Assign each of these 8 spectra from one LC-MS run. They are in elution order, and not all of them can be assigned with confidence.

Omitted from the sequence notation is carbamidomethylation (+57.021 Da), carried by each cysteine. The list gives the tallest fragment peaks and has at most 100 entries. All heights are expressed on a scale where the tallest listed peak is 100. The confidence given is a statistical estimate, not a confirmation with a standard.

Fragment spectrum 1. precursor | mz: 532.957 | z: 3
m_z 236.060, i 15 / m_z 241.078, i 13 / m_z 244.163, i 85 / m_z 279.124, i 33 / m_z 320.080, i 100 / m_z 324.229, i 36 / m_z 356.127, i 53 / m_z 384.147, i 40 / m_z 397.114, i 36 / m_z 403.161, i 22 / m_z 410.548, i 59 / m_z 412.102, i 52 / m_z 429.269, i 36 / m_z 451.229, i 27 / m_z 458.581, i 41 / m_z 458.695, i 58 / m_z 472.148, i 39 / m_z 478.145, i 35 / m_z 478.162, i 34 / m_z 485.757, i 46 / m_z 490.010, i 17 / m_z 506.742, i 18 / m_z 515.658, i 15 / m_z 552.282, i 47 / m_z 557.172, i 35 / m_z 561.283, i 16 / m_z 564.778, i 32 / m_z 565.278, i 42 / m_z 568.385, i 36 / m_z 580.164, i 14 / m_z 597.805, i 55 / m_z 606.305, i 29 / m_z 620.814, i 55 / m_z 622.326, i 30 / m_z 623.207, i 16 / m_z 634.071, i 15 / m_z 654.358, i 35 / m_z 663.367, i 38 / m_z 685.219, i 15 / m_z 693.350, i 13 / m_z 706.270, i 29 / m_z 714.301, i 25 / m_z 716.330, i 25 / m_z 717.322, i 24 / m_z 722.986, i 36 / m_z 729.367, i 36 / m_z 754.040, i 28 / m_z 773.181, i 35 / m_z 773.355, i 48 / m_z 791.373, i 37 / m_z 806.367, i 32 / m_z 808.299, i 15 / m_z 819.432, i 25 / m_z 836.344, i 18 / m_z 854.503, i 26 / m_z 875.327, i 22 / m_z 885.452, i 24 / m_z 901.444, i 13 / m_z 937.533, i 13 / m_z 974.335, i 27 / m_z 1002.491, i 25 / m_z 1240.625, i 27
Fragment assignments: [(244.163, "y2+"), (620.814, "b11++"), (773.355, "b7+"), (451.229, "b8++"), (1240.625, "b11+"), (716.330, "b6+"), (506.742, "b9-H2O++"), (901.444, "b8+")]
Call: SRQDTQGKEPIIPK
Estimated confidence: 35%

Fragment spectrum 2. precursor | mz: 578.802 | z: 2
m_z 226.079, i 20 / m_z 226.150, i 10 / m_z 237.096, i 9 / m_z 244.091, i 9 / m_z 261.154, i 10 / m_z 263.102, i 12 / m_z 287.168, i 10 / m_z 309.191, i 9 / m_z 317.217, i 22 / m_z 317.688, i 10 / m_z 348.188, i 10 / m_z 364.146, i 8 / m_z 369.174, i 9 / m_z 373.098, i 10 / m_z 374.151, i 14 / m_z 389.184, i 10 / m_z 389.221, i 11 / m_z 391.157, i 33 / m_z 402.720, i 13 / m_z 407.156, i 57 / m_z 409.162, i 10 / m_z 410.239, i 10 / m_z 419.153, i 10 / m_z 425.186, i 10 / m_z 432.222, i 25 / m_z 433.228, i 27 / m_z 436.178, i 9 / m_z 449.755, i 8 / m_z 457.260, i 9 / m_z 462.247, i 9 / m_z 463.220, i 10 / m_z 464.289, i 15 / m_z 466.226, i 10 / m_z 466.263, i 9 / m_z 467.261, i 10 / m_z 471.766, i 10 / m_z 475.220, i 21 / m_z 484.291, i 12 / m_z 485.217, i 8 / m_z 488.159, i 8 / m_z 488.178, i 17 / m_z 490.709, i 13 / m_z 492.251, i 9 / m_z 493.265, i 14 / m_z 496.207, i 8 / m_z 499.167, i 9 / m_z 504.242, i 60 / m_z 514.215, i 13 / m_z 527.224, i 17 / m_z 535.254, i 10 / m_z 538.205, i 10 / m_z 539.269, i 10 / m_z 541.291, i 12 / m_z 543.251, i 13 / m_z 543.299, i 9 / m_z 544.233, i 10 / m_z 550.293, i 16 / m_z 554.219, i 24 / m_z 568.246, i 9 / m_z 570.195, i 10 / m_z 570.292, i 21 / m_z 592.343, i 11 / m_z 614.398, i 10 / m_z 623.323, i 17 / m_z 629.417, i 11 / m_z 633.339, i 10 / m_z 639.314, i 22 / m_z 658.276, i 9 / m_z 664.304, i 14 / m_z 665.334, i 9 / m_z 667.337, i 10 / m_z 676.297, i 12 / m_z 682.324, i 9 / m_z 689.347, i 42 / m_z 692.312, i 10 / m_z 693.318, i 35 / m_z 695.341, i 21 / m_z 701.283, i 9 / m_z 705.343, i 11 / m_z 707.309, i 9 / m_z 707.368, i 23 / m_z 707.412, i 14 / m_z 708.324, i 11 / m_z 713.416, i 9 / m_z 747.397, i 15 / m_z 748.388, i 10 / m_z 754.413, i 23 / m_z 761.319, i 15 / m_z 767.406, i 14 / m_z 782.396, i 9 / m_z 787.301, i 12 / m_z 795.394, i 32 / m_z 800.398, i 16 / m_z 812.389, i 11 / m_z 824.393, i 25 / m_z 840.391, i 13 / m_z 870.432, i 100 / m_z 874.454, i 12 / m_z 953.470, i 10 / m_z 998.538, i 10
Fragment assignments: [(870.432, "y7+"), (504.242, "int(QDFL)"), (407.156, "int(YQD)"), (693.318, "b6+"), (391.157, "int(QDF)"), (432.222, "b4-H2O+"), (707.368, "y6+"), (317.217, "y3+"), (570.292, "p-NH3++"), (550.293, "y9++"), (464.289, "y4+"), (840.391, "b7+"), (676.297, "b6-NH3+"), (541.291, "y9-H2O++"), (812.389, "a7+"), (953.470, "b8+"), (998.538, "y8+"), (287.168, "b3+")]
Call: GTKYQDFLGK
Estimated confidence: 95%

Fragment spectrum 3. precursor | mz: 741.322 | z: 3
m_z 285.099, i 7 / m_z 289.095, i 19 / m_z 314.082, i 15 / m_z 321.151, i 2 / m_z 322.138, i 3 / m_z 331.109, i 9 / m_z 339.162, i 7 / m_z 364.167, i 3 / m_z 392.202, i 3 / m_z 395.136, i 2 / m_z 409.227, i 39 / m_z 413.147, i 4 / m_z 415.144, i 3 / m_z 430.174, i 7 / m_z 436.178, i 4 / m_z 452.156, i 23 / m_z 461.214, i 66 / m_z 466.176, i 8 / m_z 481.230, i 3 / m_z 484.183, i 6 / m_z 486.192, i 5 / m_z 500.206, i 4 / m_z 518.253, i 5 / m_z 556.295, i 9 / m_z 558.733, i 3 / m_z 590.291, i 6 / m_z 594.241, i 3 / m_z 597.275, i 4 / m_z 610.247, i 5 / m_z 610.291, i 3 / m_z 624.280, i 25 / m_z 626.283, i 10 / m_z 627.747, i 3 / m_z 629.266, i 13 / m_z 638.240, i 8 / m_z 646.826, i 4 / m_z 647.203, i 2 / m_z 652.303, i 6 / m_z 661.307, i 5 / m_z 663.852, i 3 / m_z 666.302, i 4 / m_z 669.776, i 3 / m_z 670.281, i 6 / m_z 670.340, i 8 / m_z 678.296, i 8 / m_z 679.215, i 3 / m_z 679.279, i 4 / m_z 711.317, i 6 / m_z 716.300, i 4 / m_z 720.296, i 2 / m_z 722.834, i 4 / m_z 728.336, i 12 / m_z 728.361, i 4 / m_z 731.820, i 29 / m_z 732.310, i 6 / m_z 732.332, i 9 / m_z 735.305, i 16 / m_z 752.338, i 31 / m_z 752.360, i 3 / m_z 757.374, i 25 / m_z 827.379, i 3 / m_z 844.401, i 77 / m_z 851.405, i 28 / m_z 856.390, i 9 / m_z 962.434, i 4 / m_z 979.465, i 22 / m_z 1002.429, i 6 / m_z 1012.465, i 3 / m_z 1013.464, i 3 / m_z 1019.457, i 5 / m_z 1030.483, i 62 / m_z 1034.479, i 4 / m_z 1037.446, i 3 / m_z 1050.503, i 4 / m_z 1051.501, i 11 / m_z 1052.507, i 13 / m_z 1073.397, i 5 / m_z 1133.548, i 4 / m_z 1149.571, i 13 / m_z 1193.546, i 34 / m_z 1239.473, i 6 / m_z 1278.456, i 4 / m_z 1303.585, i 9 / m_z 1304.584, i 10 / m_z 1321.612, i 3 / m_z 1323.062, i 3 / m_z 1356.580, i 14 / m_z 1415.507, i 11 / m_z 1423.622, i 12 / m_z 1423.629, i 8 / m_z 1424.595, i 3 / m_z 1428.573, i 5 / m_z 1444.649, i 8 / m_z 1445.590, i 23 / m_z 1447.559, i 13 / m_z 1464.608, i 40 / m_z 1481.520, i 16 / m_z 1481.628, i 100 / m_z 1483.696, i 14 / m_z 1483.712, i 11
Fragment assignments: -
Call: unidentified

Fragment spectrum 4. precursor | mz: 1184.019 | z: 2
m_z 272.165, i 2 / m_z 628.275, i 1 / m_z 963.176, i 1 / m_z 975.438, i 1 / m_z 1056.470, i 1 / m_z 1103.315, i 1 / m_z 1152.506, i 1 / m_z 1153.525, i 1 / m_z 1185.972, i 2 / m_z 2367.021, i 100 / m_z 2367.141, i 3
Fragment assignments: [(2367.021, "p+"), (628.275, "b5+")]
Call: (ac)-VDYHASNSQASSGGPAVYM(ox)DPR
Estimated confidence: 55%

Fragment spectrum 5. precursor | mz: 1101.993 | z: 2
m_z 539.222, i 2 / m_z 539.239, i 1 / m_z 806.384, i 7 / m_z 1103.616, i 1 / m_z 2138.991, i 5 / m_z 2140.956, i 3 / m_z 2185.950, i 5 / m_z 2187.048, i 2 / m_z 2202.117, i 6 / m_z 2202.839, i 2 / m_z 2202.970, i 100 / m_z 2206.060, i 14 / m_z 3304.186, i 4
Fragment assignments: [(2202.970, "p+"), (806.384, "y7+"), (539.239, "y4+")]
Call: M(ox)HSINGYMYGNLPGLTMCK
Estimated confidence: 40%
Not ruled out: MHSINGYM(ox)YGNLPGLTMCK, 20%
Positional isomers that this scan does not fully resolve.

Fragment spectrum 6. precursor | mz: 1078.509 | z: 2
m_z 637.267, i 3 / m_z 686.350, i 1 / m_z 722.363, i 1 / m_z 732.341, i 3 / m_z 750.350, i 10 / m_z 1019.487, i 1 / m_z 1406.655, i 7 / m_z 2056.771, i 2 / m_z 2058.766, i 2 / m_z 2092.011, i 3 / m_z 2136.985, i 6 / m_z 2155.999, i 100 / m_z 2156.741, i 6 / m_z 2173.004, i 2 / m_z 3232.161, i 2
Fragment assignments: [(2155.999, "p+"), (750.350, "b7+"), (1406.655, "y14+"), (637.267, "b6+"), (732.341, "b7-H2O+"), (686.350, "b7-CH4SO+"), (1019.487, "b10+")]
Call: M(ox)GTSIMLPTAGGDLDISSAM(ox)R
Estimated confidence: 35%
Not ruled out: MGTSIM(ox)LPTAGGDLDISSAM(ox)R, 25%
Positional isomers that this scan does not fully resolve.

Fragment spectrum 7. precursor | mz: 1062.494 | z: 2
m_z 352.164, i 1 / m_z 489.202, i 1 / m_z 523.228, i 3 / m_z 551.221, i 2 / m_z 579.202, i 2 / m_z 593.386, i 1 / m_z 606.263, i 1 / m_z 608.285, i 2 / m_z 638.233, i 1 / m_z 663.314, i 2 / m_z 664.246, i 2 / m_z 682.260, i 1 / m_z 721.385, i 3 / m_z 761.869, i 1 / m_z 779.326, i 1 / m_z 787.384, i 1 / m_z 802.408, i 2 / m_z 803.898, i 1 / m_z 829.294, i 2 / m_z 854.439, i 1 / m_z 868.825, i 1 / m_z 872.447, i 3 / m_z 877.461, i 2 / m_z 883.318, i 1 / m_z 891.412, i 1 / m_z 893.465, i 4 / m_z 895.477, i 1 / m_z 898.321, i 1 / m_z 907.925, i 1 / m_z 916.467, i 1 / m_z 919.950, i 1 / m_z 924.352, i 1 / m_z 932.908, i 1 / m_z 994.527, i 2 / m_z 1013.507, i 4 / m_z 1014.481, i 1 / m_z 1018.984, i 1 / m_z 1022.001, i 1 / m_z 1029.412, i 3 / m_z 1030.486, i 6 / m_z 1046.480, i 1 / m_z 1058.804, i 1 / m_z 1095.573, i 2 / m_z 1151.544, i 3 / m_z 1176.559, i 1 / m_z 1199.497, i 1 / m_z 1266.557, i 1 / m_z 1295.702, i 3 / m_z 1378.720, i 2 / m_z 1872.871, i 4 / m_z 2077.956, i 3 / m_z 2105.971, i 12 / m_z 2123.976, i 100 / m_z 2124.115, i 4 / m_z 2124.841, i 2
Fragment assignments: [(2123.976, "p+"), (1030.486, "p-CH4SO++"), (1295.702, "y12+"), (721.385, "y6+"), (523.228, "a5+"), (1029.412, "b9+"), (551.221, "b5+"), (994.527, "y9+"), (829.294, "b7+"), (1095.573, "y10+"), (664.246, "b6-H2O+"), (1378.720, "y13-CH4SO+"), (682.260, "b6+"), (898.321, "b8-H2O+"), (1018.984, "y18++"), (787.384, "y14++"), (1199.497, "b11-H2O+")]
Call: SYGGWMM(ox)SLTSSVNSM(ox)LLK
Estimated confidence: 85%

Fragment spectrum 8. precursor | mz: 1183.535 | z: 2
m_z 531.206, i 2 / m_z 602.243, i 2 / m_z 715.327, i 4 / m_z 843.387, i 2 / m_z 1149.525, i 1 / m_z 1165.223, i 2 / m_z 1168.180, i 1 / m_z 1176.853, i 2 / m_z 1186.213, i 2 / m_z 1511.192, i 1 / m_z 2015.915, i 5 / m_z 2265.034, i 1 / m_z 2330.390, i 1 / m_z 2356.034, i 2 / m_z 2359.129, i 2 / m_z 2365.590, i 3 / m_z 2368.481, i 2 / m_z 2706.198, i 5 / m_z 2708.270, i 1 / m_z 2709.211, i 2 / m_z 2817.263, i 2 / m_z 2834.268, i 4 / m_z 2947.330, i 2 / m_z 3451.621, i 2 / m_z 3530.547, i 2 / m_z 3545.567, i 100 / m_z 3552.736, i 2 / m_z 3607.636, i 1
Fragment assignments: [(2015.915, "b18-H2O+"), (715.327, "b6+"), (2265.034, "y19+"), (1149.525, "y9+")]
Call: THSFNQGQAFVCRDEQAGWK
Estimated confidence: 60%

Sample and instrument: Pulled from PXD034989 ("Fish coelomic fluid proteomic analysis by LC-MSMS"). Protein cleavage by trypsin. The peptides were measured on timsTOF Pro.